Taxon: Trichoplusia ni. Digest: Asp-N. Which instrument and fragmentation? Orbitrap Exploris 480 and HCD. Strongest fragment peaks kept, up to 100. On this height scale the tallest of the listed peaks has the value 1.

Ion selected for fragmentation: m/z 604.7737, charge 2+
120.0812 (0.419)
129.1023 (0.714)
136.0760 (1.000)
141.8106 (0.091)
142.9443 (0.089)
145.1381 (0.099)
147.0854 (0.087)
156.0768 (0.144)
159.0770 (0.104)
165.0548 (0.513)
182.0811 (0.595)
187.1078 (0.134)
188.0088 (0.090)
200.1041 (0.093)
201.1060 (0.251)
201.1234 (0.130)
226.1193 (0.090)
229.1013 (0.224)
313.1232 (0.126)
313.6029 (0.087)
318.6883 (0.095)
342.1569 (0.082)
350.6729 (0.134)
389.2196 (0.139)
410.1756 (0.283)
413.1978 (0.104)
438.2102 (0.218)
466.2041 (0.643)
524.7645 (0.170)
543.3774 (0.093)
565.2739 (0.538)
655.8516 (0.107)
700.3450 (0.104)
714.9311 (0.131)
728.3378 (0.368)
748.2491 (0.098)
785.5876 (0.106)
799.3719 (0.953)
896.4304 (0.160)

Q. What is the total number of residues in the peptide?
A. A total of 10 residues.

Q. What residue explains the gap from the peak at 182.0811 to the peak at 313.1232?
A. The separation is 131.0421, consistent with methionine (M) at residue mass 131.0405.

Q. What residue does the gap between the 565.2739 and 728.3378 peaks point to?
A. Difference 163.0639, in line with tyrosine (Y) (residue mass 163.0633).

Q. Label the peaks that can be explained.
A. 136.0760 (imm(Y)), 799.3719 (b(7)+), 466.2041 (b(4)+), 182.0811 (y(1)+), 565.2739 (b(5)+), 728.3378 (b(6)+), 410.1756 (y(3)+), 201.1060 (int. PM-CO), 229.1013 (int. PM), 438.2102 (a(4)+), 896.4304 (b(8)+), 313.1232 (y(2)+), 700.3450 (a(6)+)

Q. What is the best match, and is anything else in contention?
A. DNVHVYAPMY, very strong, 99%

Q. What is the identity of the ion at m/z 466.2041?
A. m/z 466.2041 is assigned as b(4)+, that is, the first 4 residues (DNVH), charge 1+.

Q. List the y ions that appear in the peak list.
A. y1, y2 and y3.

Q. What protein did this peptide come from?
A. Translation initiation factor eIF2B subunit beta (LOC113492244, A0A7E5VAX0), residues 304 to 313.